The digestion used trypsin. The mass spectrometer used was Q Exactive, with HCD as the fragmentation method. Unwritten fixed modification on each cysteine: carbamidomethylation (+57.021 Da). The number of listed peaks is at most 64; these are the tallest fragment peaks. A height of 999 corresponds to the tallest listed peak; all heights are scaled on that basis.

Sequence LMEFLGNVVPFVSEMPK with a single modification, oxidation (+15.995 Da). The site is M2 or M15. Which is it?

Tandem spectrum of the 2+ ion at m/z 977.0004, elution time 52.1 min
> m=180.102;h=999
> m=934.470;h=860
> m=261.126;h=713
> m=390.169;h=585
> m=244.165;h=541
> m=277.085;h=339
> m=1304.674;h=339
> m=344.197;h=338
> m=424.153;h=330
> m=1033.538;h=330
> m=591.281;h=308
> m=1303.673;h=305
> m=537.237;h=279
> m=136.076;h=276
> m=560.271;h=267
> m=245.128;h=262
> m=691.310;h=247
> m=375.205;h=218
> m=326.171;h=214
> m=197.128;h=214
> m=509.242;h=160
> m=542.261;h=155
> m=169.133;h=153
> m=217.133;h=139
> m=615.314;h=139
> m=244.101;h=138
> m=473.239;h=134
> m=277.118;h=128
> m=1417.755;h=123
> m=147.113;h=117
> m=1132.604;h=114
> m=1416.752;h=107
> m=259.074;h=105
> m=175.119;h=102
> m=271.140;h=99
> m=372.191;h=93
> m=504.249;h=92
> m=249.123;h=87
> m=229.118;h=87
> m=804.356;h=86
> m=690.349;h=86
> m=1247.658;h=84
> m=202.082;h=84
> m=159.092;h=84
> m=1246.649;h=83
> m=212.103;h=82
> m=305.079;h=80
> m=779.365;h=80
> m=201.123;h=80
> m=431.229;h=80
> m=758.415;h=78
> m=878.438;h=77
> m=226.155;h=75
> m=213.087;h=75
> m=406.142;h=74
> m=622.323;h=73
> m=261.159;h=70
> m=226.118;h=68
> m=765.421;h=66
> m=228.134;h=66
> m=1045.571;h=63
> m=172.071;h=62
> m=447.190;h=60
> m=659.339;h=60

LM[+15.9949]EFLGNVVPFVSEMPK, with M2 as the site. Localization to M2 is in line with b2 at 261.126, b3 at 390.169 and y8 at 934.470; localization to M15 is not.

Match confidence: near certain, 99%
Ions assigned:
y1: 147.11
internal GN: 172.07
b2-CH4SO: 197.13
internal PF-CO: 217.13
y2-H2O: 226.16
y2: 244.17
internal PF: 245.13
internal EF-CO: 249.12
internal M[+15.9949]E-H2O: 259.07
b2: 261.13
internal FL: 261.16
internal GNV: 271.14
internal M[+15.9949]E: 277.09
internal EF: 277.12
b3-CH4SO: 326.17
internal VPF: 344.20
y3: 375.21
b3: 390.17
internal M[+15.9949]EF-H2O: 406.14
internal M[+15.9949]EF: 424.15
internal PFVS: 431.23
internal VSEM: 447.19
b4-CH4SO: 473.24
y4: 504.25
a4: 509.24
b4: 537.24
internal PFVSE: 560.27
y5: 591.28
y11-NH3^2: 615.31
y6: 690.35
internal PFVSEM: 691.31
b7-NH3: 804.36
y8: 934.47
y9: 1033.54
y10: 1132.60
y11: 1246.65
y11 isotope: 1247.66
y12: 1303.67
y12 isotope: 1304.67
y13: 1416.75
y13 isotope: 1417.76